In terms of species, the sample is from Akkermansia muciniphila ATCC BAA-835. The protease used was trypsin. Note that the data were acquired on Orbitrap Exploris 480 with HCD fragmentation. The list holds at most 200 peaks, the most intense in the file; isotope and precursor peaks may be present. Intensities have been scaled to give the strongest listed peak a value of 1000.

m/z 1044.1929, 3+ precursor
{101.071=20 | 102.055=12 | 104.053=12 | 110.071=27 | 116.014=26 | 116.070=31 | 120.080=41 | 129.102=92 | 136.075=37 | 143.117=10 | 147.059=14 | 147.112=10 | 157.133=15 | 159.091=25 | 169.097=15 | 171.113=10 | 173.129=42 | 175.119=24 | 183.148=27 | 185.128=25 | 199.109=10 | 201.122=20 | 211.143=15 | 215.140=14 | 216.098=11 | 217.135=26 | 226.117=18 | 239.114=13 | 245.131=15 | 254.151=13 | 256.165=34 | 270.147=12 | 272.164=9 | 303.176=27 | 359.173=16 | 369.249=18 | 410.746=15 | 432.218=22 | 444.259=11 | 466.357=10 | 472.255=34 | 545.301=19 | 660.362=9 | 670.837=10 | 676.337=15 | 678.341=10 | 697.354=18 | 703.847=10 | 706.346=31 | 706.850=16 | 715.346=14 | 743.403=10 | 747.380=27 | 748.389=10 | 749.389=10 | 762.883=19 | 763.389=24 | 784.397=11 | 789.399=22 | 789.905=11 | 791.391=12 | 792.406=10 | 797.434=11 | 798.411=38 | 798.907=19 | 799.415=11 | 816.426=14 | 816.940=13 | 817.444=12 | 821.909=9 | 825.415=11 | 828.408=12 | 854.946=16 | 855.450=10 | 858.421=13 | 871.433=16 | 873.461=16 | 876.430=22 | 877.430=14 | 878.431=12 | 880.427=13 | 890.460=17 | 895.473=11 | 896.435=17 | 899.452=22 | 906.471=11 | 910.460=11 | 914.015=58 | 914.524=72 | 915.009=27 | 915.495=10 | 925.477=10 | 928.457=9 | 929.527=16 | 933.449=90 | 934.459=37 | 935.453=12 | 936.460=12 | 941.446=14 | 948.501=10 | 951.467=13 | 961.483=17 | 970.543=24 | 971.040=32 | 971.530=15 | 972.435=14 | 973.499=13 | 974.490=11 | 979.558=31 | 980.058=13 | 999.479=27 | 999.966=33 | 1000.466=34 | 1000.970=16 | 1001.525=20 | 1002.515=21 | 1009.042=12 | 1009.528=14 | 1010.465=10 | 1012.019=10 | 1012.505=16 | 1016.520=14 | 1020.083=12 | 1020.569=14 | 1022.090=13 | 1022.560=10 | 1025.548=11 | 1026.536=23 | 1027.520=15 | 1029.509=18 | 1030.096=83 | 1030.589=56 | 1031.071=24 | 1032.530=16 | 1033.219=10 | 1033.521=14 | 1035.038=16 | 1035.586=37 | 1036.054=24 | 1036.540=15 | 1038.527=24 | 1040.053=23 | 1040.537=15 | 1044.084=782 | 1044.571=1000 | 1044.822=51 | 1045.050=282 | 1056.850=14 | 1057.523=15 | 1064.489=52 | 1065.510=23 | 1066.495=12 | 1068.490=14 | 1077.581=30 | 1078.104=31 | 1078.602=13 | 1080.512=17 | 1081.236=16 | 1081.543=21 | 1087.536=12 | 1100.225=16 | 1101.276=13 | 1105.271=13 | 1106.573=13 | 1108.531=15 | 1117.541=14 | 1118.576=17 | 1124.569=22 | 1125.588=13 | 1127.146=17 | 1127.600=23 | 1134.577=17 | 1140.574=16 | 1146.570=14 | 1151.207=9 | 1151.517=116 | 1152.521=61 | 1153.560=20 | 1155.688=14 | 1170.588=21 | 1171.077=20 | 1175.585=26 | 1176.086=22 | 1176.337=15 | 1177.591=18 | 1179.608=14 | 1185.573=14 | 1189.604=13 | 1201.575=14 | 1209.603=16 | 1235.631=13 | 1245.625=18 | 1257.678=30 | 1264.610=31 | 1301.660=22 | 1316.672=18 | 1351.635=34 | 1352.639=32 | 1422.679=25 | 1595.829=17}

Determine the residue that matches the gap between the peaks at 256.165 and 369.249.
The residue mass of leucine or isoleucine (L/I) is 113.084, which matches the gap of 113.084.

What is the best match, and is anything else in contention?
* ALALCPQPDKTTGDLALASISMGEAMLEAGR [0.99]

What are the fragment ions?
immonium Q (101.071); immonium E (102.055); immonium M (104.053); a2 (157.133); y1 (175.119); b2 (185.128); b3 (256.165); y3 (303.176); b4 (369.249); y4 (432.218); b5 (472.255); y5 (545.301); y6 (676.337); b14-H2O++ (697.354); b14++ (706.346); b14++ 13C (706.850); y7 (747.380); y7 13C (748.389); b15++ (762.883); b15++ 13C (763.389); b16-H2O++ (789.399); b16-H2O++ 13C (789.905); b16++ (798.411); b16++ 13C (798.907); b16++ 13C2 (799.415); b17++ (854.946); b17++ 13C (855.450); y8-H2O (858.421); y8 (876.430); y8 13C (877.430); y8 13C2 (878.431); b18++ (890.460); b19-NH3++ (925.477); y9 (933.449); y9 13C (934.459); b21-NH3++ (1025.548); p-NH3+++ (1038.527); y10 (1064.489); y11 (1151.517); y11 13C (1152.521); y12 (1264.610); y13 (1351.635); y13 13C (1352.639); y14 (1422.679); b16 (1595.829)

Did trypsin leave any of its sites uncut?
The sequence shows 1: after K10.

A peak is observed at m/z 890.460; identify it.
m/z 890.460 = b18++; the first 18 residues (ALALCPQPDKTTGDLALA), charge 2+.

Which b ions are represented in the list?
b2, b3, b4, b5, b14, b15, b16, b17 and b18.